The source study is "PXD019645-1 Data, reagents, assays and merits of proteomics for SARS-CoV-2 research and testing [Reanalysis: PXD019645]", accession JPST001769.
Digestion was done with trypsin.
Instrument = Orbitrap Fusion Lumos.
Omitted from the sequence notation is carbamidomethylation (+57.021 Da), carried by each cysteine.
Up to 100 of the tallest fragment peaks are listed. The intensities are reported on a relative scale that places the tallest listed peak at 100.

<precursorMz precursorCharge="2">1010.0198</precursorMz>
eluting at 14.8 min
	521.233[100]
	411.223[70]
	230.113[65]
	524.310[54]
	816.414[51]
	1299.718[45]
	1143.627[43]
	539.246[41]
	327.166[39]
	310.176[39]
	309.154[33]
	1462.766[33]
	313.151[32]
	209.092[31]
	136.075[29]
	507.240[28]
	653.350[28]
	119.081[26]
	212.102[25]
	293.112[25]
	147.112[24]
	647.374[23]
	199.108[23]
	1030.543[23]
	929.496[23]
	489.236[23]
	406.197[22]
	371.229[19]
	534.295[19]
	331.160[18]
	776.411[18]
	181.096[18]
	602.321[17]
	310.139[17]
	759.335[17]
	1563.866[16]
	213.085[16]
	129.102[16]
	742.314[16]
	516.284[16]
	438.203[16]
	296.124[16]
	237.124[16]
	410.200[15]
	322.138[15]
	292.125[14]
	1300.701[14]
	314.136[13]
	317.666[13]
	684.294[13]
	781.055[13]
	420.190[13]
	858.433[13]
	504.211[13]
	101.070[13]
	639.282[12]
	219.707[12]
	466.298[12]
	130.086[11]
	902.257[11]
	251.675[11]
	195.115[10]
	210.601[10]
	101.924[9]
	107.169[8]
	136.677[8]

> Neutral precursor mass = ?
2018.025 Da, where the mass equals 2 times (m/z − 1.00728).

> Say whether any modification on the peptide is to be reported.
No, nothing to report.

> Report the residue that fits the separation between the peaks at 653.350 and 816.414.
Between the peaks lies a gap of 163.064, matching tyrosine (Y), for which the residue mass is 163.063.

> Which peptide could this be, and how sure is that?
EPTQTYGVITLYEITYK
Certainty: very strong

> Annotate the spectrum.
y1 +K at 147.112 | y2 +Y at 310.176 | y3 +T at 411.223 | y4 +I at 524.310 | y5 +E at 653.350 | y6 +Y at 816.414 | y7 +L at 929.496 | y8 +T at 1030.543 | y9 +I at 1143.627 | y11 +GV at 1299.718 | y1-18 at 129.102 | y1-17 at 130.086 | b2-18 at 209.092 | b3-18 at 310.139 | b5-18 at 539.246 | b7-18 at 759.335 | a2 at 199.108 | internal-PTQ-18 at 309.154 | internal-TQT-18 at 313.151 | internal-TYG at 322.138 | internal-PTQ at 327.166 | internal-TQT at 331.160 | internal-GVIT at 371.229 | internal-LYE at 406.197 | internal-TLYE at 507.240 | immonium Q at 101.070 | immonium Y at 136.075